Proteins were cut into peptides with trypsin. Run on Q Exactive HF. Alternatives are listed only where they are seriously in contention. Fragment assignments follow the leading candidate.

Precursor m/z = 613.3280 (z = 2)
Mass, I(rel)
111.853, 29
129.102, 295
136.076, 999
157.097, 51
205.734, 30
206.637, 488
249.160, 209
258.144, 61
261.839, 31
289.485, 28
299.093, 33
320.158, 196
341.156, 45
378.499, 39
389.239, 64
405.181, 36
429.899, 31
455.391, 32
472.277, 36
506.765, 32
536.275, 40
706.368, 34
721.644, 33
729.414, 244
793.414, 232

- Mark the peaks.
  389.24 is y3; 536.28 is y4; 793.41 is y7; 157.10 is b2; 320.16 is b3; 258.14 is y2-18; 472.28 is y4-64; 729.41 is y7-64; 129.10 is a2; 405.18 is SGIM[+15.9949] internal; 136.08 is Y immonium

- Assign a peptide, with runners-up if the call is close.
  GVYISGIM[+15.9949]IEK - near certain

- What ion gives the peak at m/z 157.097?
  The annotation at m/z 157.097 is b2, which stands for the first 2 residues (GV), charge 1+.